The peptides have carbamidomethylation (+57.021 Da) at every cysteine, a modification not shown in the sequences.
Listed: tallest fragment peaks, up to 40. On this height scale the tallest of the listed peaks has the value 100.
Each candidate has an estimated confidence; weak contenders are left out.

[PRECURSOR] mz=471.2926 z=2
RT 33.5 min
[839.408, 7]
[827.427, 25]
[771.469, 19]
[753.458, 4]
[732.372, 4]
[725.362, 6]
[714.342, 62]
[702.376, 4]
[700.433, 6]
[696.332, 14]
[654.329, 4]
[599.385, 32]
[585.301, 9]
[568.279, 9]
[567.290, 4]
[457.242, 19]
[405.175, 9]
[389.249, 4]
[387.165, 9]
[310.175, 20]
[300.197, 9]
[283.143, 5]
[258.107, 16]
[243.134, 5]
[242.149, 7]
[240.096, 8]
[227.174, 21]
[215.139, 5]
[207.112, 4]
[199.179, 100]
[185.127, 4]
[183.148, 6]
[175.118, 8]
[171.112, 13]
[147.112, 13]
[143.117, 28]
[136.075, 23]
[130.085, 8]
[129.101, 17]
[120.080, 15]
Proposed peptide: GIATPIITR - 99%
Modified residues: none | Elemental formula: C42H76N12O12 | Theoretical neutral mass: 940.5706 Da | Matched intensity: 22% | Neutral mass: 940.571 Da | Residues whose order the peaks leave open: G1-I2, P5-I6, I7-T8
Fragment annotation: [(175.12, "y1"), (389.25, "y3"), (599.39, "y5"), (300.20, "y5^2"), (700.43, "y6"), (771.47, "y7"), (171.11, "b2"), (242.15, "b3"), (753.46, "y7-18"), (143.12, "a2")]

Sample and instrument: Organism(s): Caenorhabditis elegans. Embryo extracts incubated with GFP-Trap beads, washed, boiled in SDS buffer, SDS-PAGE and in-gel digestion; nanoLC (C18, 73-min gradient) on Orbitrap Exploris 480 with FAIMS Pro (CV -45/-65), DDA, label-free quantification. Recorded for this sample: material: embryos; treatment: heat stress (26 °C); extract: GFP-Trap immunoprecipitation. Proteins were proteolysed with trypsin. Peptides were fragmented with HCD and the spectra were recorded on Orbitrap Exploris 480.